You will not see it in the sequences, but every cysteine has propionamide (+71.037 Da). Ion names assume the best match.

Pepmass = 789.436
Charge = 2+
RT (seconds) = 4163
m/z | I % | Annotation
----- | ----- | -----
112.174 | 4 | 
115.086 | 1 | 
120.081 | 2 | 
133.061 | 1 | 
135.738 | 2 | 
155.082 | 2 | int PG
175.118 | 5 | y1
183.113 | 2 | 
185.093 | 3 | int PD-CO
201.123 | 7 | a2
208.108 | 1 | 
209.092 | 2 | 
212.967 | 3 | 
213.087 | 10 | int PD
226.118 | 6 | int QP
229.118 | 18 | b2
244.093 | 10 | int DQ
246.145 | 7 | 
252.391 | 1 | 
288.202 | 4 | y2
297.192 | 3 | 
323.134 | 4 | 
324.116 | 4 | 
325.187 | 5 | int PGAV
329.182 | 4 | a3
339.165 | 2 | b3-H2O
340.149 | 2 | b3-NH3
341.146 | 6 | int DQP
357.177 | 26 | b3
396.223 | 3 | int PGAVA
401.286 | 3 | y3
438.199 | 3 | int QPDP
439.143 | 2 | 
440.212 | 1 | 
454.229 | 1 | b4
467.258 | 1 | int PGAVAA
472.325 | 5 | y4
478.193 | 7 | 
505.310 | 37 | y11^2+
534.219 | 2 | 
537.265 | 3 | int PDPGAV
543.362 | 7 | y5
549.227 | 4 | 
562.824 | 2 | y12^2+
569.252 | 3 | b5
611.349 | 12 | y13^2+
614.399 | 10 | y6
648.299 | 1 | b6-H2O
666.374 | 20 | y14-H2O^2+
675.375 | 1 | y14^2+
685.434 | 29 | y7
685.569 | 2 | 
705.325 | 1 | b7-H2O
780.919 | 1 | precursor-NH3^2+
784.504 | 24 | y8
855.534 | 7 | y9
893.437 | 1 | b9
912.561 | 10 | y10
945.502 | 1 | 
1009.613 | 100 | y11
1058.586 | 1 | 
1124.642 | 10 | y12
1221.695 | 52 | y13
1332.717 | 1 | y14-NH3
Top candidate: LDQPDPGAVAAAAILR
Probability correct: 99%
PTMs: none; Chemical formula: C69H116N20O22; Explained intensity: 89%; Bonds covered: 14 of 15; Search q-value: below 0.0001; Organism: Bos taurus; Precursor neutral mass: 1576.857 Da; Order not fixed by the main ion series: L1-D2

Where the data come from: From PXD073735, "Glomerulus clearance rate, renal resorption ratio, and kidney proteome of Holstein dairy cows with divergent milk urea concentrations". The sample was obtained from Bos taurus. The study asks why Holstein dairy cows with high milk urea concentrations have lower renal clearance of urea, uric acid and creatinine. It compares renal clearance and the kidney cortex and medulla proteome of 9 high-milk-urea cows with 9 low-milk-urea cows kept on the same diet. Sample conditions: strain: German Holstein; material: kidney cortex and medulla; medium: total mixed ration, 15% crude protein. Cleavage enzyme: trypsin. Acquisition was done on Q Exactive HF.